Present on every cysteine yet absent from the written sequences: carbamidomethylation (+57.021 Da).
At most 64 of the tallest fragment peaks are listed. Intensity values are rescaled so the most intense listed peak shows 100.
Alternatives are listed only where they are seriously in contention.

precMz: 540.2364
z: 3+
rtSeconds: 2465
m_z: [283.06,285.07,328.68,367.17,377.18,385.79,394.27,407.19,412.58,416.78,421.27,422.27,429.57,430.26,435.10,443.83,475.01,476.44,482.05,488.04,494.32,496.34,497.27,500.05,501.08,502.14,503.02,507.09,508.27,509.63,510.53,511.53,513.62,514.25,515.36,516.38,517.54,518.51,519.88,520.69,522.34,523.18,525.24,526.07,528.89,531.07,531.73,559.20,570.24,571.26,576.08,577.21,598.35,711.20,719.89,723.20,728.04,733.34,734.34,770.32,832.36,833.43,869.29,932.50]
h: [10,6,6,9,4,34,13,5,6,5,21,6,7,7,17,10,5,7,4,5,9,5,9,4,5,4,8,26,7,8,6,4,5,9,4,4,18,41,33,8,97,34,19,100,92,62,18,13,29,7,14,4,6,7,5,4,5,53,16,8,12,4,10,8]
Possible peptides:
* (+43.01)-HEHEPNVYYMEK | moderate, 75%
Observed mass: 1617.687 Da
Fragment annotation: 407.19 y3 | 570.24 y4 | 733.34 y5 | 367.17 y5²⁺ | 832.36 y6 | 416.78 y6²⁺ | 522.34 y8²⁺ | 719.89 y11²⁺ | 576.08 b4 | 394.27 b6²⁺ | 443.83 b7²⁺ | 525.24 b8²⁺ | 571.26 y4 isotope | 577.21 b4 isotope | 734.34 y5 isotope | 833.43 y6 isotope

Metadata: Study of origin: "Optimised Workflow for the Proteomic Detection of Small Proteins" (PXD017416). Material from Bacillus subtilis subsp. subtilis str. 168 was analysed. Recorded for this sample: strain: 168 trp+; material: cells; extract: Lys-C digest; method: LTQ Orbitrap Elite, CID. Tandem mass spectra were obtained by CID. Fragment tolerance: 0.5 m/z.